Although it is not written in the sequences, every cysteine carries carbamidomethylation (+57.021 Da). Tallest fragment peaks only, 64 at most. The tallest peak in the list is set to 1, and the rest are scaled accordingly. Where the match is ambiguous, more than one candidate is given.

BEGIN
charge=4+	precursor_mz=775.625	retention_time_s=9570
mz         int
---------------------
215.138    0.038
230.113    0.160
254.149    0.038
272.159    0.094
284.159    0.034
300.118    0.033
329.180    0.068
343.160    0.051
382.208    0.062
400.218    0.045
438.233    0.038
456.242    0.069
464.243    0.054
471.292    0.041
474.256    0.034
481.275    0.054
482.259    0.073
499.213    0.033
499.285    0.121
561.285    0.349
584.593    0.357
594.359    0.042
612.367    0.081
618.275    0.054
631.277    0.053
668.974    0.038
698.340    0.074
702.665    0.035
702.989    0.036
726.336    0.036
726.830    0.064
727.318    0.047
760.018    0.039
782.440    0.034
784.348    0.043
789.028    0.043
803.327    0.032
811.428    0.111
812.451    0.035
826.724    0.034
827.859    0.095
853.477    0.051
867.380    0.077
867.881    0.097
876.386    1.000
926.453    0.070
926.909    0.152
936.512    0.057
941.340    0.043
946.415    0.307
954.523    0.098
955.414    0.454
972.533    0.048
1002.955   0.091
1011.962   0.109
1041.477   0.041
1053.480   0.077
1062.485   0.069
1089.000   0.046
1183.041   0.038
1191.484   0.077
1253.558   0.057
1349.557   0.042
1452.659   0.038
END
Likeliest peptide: unidentified
Observed mass: 3098.471 Da

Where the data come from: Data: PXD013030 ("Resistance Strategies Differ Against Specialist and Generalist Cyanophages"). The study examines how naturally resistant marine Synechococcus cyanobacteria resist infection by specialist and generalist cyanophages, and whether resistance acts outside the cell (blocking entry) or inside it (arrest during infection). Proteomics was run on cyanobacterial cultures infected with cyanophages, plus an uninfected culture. Sample conditions: organism: Synechococcus; treatment: cyanophage infection. Enzymatic digestion was performed using trypsin. Instrument: Q Exactive (fragmentation by HCD).